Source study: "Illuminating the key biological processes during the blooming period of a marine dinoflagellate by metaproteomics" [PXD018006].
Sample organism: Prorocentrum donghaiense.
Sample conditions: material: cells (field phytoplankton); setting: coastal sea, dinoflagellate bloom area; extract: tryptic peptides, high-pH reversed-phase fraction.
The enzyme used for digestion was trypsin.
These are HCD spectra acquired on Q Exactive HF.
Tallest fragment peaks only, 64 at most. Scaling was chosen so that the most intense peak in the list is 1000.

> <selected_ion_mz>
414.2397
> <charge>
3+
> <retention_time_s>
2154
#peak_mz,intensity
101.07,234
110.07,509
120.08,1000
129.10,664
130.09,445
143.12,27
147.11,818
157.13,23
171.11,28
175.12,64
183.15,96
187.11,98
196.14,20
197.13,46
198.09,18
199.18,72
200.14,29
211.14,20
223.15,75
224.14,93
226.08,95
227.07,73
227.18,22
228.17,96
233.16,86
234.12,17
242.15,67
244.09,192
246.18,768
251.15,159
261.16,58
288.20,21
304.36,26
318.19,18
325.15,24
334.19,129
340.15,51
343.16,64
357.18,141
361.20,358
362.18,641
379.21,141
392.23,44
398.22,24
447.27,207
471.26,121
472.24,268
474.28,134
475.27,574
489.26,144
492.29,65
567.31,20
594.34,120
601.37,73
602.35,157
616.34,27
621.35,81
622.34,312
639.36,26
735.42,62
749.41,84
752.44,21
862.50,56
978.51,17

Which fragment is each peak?
m/z 147.11: y1 +K
m/z 246.18: y2 +V
m/z 489.26: y4 +QD
m/z 602.35: y5 +L
m/z 749.41: y6 +F
m/z 862.50: y7 +L
m/z 242.15: b2 +QL
m/z 379.21: b3 +H
m/z 492.29: b4 +L
m/z 639.36: b5 +F
m/z 752.44: b6 +L
m/z 129.10: y1-H2O
m/z 130.09: y1-NH3
m/z 228.17: y2-H2O
m/z 471.26: y4-H2O
m/z 472.24: y4-NH3
m/z 224.14: b2-H2O
m/z 362.18: b3-NH3
m/z 474.28: b4-H2O
m/z 475.27: b4-NH3
m/z 621.35: b5-H2O
m/z 622.34: b5-NH3
m/z 735.42: b6-NH3
m/z 978.51: b8-NH3
m/z 101.07: a1
m/z 223.15: int LH-CO
m/z 233.16: int LF-CO
m/z 244.09: int QD
m/z 251.15: int LH
m/z 261.16: int LF
m/z 343.16: int QDV
m/z 357.18: int LQD
m/z 398.22: int HLF
m/z 110.07: imm(H)
m/z 120.08: imm(F)

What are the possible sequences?
QLHLFLQDVK
Confidence: 99%

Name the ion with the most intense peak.
m/z 120.08 is assigned as imm(F), that is, the immonium ion of phenylalanine.

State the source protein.
Eukaryotic translation initiation factor 3 subunit L (PCOR1329_LOCUS17706, A0ABN9R8X0, Prorocentrum cordatum), residues 409 to 418.

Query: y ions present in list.
y1, y2, y4, y5, y6 and y7.

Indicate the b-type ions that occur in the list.
b2, b3, b4, b5 and b6.